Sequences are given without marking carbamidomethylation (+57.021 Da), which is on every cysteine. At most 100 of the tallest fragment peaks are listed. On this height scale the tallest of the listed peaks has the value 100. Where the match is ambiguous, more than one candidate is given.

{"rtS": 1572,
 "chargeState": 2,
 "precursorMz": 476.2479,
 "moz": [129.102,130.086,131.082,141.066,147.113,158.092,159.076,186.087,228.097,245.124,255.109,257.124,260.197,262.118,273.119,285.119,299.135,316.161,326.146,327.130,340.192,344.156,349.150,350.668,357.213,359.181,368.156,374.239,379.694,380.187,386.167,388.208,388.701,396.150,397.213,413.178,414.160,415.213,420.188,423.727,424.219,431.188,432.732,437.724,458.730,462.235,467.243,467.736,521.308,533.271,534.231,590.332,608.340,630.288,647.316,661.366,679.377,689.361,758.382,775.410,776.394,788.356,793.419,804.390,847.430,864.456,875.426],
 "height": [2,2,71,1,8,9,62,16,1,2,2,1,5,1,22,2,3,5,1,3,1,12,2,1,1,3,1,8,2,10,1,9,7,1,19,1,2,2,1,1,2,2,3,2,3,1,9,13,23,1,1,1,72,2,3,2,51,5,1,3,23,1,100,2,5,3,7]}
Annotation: 147.113 -> y1; 260.197 -> y2; 374.239 -> y3; 521.308 -> y4; 608.340 -> y5; 679.377 -> y6; 340.192 -> y6^2; 793.419 -> y7; 397.213 -> y7^2; 864.456 -> y8; 432.732 -> y8^2; 159.076 -> b2; 273.119 -> b3; 344.156 -> b4; 431.188 -> b5; 129.102 -> y1-H2O; 130.086 -> y1-NH3; 357.213 -> y3-NH3; 590.332 -> y5-H2O; 661.366 -> y6-H2O; 775.410 -> y7-H2O; 776.394 -> y7-NH3; 388.208 -> y7-H2O^2; 388.701 -> y7-NH3^2; 847.430 -> y8-NH3; 423.727 -> y8-H2O^2; 424.219 -> y8-NH3^2; 141.066 -> b2-H2O; 255.109 -> b3-H2O; 326.146 -> b4-H2O; 327.130 -> b4-NH3; 413.178 -> b5-H2O; 414.160 -> b5-NH3; 788.356 -> b8-NH3; 131.082 -> a2; 245.124 -> a3; 316.161 -> a4; 467.243 -> precursor-H2O^2; 467.736 -> precursor-NH3^2; 158.092 -> internal-AN-CO; 186.087 -> internal-AN; 257.124 -> internal-ANA; 262.118 -> internal-FN; 349.150 -> internal-SFN; 420.188 -> internal-NASF; 462.235 -> internal-SFNI
Top candidate: SANASFNIK (confident, 99%)
Formula: C41H66N12O14
Calculated monoisotopic mass: 950.4821 Da
Error: -0.9 ppm
Matched intensity: 91%
Observed mass: 950.481 Da
Order taken from the database: none

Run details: Sample details: run type: standard. The fragmentation method was HCD. Origin: chemical peptide synthesis.